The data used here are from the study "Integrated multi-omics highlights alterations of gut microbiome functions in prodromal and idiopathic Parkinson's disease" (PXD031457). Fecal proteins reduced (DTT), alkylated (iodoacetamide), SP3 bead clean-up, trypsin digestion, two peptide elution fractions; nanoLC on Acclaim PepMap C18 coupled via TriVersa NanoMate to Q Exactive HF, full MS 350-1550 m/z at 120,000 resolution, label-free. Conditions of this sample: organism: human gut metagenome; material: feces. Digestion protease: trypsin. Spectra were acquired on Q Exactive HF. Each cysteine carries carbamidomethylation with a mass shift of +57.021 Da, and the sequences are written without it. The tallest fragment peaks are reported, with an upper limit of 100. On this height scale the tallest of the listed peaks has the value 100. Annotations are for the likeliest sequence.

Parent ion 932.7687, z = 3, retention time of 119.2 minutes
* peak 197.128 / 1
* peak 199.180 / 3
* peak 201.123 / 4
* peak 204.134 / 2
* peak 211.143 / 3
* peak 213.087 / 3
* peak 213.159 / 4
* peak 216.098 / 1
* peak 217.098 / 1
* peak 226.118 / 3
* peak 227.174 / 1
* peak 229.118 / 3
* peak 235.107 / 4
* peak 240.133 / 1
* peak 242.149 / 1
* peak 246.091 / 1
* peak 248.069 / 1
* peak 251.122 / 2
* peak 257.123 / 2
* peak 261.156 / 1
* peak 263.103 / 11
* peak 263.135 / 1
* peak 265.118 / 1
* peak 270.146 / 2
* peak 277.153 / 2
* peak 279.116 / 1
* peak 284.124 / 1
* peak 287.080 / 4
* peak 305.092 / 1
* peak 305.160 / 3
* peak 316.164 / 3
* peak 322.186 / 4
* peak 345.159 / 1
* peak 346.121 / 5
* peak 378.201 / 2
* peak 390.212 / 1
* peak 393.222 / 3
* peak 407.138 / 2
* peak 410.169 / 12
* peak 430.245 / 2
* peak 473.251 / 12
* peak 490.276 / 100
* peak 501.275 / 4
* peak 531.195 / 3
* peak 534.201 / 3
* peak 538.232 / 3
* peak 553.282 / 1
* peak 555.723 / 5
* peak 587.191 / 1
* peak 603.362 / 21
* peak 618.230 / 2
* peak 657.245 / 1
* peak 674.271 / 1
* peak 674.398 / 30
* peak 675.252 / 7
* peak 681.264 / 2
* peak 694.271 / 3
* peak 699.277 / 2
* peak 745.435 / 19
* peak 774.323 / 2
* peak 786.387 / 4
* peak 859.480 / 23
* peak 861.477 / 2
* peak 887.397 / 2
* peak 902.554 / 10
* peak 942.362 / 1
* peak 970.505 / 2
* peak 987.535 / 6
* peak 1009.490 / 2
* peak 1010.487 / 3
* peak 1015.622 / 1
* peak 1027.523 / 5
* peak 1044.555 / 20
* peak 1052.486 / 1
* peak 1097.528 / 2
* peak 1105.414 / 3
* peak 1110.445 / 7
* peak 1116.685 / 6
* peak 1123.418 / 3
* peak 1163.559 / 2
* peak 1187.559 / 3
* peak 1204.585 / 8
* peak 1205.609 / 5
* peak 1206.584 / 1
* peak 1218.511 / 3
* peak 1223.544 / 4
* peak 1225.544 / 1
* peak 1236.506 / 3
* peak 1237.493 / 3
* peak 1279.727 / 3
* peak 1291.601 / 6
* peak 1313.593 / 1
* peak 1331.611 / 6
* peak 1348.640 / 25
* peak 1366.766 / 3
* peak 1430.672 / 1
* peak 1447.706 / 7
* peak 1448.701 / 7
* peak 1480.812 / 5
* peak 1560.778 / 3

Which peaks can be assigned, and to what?
* 322.186 = y2+
* 393.222 = y3+
* 490.276 = y4+
* 603.362 = y5+
* 674.398 = y6+
* 745.435 = y7+
* 859.480 = y8+
* 430.245 = y8++
* 987.535 = y9+
* 1044.555 = y10+
* 1204.585 = y11+
* 1291.601 = y12+
* 1348.640 = y13+
* 1447.706 = y14+
* 1560.778 = y15+
* 263.103 = b2+
* 410.169 = b3+
* 699.277 = b6+
* 1123.418 = b9+
* 1236.506 = b10+
* 305.160 = y2-NH3+
* 473.251 = y4-NH3+
* 970.505 = y9-NH3+
* 1027.523 = y10-NH3+
* 1187.559 = y11-NH3+
* 1331.611 = y13-NH3+
* 681.264 = b6-H2O+
* 1105.414 = b9-H2O+
* 235.107 = a2+
* 199.180 = int. LL-CO
* 211.143 = int. LP
* 213.159 = int. LV
* 227.174 = int. LL
* 248.069 = int. SC
* 251.122 = int. FM-CO
* 257.123 = int. NAA
* 265.118 = int. TY
* 277.153 = int. YL
* 279.116 = int. FM
* 287.080 = int. GSC-H2O
* 305.092 = int. GSC
* 316.164 = int. PAF
* 378.201 = int. TYL
* 538.232 = int. CTYL
* 1448.701 = y14+ isotope

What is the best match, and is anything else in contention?
FDFMGTCTYLLVGSCGQNAALPAFR
Posterior probability: 99%

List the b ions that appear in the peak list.
b2, b3, b6, b9 and b10.

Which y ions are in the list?
y2, y3, y4, y5, y6, y7, y8, y9, y10, y11, y12, y13, y14 and y15.

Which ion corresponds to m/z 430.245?
The peak at m/z 430.245 is the ion y8++, which here means the last 8 residues (NAALPAFR), charge 2+.